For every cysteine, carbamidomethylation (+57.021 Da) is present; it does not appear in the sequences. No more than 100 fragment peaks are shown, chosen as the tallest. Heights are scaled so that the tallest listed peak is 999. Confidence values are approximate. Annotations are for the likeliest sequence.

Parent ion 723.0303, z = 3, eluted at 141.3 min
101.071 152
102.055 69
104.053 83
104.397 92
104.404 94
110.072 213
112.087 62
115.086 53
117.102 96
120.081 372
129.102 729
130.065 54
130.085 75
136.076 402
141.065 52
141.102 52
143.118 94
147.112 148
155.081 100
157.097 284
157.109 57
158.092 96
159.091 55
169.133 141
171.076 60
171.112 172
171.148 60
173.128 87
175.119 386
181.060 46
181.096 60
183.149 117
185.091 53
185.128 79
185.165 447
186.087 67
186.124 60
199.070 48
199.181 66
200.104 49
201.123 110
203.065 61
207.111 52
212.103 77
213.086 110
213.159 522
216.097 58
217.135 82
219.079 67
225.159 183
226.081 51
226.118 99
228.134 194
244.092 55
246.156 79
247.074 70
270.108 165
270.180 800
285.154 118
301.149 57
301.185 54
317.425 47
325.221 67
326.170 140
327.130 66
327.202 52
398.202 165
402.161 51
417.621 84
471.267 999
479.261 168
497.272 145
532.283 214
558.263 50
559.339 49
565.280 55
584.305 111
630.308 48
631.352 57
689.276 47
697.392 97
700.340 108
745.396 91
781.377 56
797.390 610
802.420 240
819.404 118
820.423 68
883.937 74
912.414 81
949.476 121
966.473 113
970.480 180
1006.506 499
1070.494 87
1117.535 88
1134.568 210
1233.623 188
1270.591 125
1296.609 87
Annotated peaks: y1 175.12 | y4 471.27 | y6 700.34 | y7 797.39 | y8 912.41 | y10 1070.49 | y12 1270.59 | y17++ 883.94 | b2 157.10 | b3 270.18 | y1-H2O 157.11 | y1-NH3 158.09 | b8-NH3 781.38 | a2 129.10 | internal-PGD 270.11 | internal-GDK 301.15 | internal-DPN 327.13 | internal-PGDK 398.20 | internal-PGDKV 497.27 | internal-PGDKVS 584.31 | Imm-Q 101.07 | Imm-M 104.05 | Imm-R-NH3 112.09
First choice: GVLMPGDKVSLGTDPNDPAQR (very high)
Mods: none
Formula: C91H151N27O32S
Precursor mass error: -2.2 ppm
Bond coverage: 10 of 20
From protein: Basal-body rod modification protein FlgD (flgD, A0ABR4REN5)
Residues: 95-115
Species: Bordetella bronchiseptica
Order not fixed by the main ion series: G1-V2, P5-V9, S10-L11, G12-T13, N16-D17, P18-Q20
Another precursor seems to contribute: IVVQGFGNVGGTAAR [z=2] - b2 213.16 | y2 246.16 | y6 532.28 | y7 631.35 | y8 745.40 | y9 802.42 | y11 1006.51 | y12 1134.57

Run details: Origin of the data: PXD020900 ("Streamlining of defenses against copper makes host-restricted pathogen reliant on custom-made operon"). organism=Bordetella bronchiseptica. Recorded for this sample: material: cells; medium: Stainer-Scholte medium. Enzymatic digestion was performed using trypsin. Instrument for these spectra: Q Exactive.